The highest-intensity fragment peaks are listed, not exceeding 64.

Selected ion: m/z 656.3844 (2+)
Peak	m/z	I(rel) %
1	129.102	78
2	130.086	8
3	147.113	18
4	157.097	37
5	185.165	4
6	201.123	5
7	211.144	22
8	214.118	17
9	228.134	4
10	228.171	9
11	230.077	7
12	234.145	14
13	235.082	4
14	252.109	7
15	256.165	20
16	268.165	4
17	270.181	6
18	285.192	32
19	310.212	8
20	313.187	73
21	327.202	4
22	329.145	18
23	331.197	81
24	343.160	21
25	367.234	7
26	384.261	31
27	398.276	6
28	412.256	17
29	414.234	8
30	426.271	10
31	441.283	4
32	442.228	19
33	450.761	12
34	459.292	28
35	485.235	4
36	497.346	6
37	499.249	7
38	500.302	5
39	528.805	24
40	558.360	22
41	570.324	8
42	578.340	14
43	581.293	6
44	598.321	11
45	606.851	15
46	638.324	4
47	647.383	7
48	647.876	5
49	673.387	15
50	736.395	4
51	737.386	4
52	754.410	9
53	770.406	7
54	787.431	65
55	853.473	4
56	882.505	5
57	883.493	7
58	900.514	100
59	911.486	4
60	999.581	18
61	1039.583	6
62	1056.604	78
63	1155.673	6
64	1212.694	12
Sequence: VGVGVINDVKPSK
Probability: 0.99
Modifications: none | Molecular formula: C58H102N16O18 | Theoretical neutral mass: 1310.7558 Da | Precursor error: -1.2 ppm | Peptide ends: one end was not made by the enzyme | Order not fixed by the main ion series: none
Matched peaks:
y8 900.514
y3 331.197
y10 1056.604
a2 129.102
b4 313.187
y7 787.431
b2 157.097
a4 285.192
a5 384.261
y4 459.292
y10^2+ 528.805
y5 558.360
int. IND 343.160
b3 256.165
int. VIND 442.228
y9 999.581
int. NDV 329.145
y1 147.113
int. GVG 214.118
b5 412.256
y12^2+ 606.851
y6 673.387
y2 234.145
y11^2+ 578.340
y8^2+ 450.761
y12 1212.694
b8 754.410
a3 228.171
y1-NH3 130.086
y8-NH3 883.493
int. ND 230.077
precursor-H2O^2+ 647.383
y7-NH3 770.406
int. GVI 270.181
y11 1155.673
y10-NH3 1039.583
precursor-NH3^2+ 647.876
y8-H2O 882.505
int. IN 228.134
int. VIN 327.202
y4-H2O 441.283
b9 853.473
b8-NH3 737.386
b8-H2O 736.395

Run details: The sample: organism: Metallosphaera javensis; material: whole cells; treatment: none (host monoculture). Digestion enzyme: trypsin. Which instrument and fragmentation? Orbitrap Exploris 480 and HCD.